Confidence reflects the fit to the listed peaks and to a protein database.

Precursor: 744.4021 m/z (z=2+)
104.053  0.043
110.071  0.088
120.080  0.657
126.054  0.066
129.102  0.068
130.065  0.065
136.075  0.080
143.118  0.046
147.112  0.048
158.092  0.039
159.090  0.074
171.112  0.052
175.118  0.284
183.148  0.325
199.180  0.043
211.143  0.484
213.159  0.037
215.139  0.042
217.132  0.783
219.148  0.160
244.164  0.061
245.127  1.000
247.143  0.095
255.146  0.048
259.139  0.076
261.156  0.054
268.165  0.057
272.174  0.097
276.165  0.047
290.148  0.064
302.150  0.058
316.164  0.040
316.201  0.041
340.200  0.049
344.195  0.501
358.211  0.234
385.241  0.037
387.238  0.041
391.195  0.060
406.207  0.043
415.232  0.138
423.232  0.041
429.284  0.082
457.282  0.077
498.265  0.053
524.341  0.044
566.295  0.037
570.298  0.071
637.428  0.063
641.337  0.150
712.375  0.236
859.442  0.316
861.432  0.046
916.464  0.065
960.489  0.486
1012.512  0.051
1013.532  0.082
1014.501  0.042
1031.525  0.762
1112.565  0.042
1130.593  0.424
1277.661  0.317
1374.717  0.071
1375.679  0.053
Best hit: IPFVATFAAFFTR
Estimated confidence: 0.99
Lower-ranked matches: none
Modified residues: none; Molecular formula: C75H106N16O16; Monoisotopic mass: 1486.7973 Da; Error: -5.1 ppm; Intensity explained: 83%; Bond coverage: 12 of 12; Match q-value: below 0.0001; Measured neutral mass: 1486.790 Da; Order taken from the database: none
Labelled peaks:
120.08: immonium F
143.12: internal-VA-CO
158.09: y(1)-NH3
171.11: internal-VA
175.12: y(1)
183.15: a(2)
211.14: b(2)
217.13: internal-PF-CO
219.15: internal-FV-CO
245.13: internal-PF
247.14: internal-FV
259.14: y(2)-NH3
276.17: y(2)
290.15: internal-FAA
340.20: b(3)-H2O
344.20: internal-PFV
358.21: b(3)
391.20: internal-ATFA
406.21: y(3)-NH3
415.23: internal-PFVA
423.23: y(3)
429.28: a(4)
457.28: b(4)
570.30: y(4)
641.34: y(5)
712.38: y(6)
859.44: y(7)
960.49: y(8)
1014.50: y(9)-NH3
1031.53: y(9)
1130.59: y(10)
1277.66: y(11)
1374.72: y(12)

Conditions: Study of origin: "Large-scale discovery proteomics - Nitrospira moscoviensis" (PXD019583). The sample was prepared from Nitrospira moscoviensis. The sample: run type: fraction series; strain: M-1; genome: NZ_CP011801.1; material: cells; medium: NOB mineral salts medium with nitrite; setting: membrane bioreactor, steady state; extract: soluble protein fraction, high pH reversed-phase fractionated; fraction: high pH fraction 8. Protease used: trypsin. Acquired on Q Exactive.